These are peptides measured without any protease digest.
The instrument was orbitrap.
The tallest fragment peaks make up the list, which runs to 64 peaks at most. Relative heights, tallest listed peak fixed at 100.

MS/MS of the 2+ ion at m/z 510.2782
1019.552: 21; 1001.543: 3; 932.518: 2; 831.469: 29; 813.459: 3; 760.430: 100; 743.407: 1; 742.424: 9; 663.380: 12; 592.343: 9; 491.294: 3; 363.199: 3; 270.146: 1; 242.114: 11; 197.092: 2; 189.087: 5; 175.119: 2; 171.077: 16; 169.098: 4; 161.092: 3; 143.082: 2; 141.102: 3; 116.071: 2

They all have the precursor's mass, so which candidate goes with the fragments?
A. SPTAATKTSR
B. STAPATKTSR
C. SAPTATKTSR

B
Match counts for b and y ions: 6 for A, 9 for B and 6 for C.

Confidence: 0.99
Annotation: 175.12: y1+ +R, 363.20: y3+ +TS, 491.29: y4+ +K, 592.34: y5+ +T, 663.38: y6+ +A, 760.43: y7+ +P, 831.47: y8+ +A, 932.52: y9+ +T, 189.09: b2+ +ST, 742.42: y7-H2O+, 743.41: y7-NH3+, 813.46: y8-H2O+, 171.08: b2-H2O+, 242.11: b3-H2O+, 161.09: a2+, 1019.55: prec+, 141.10: internal AP-CO, 169.10: internal AP, 270.15: internal TAP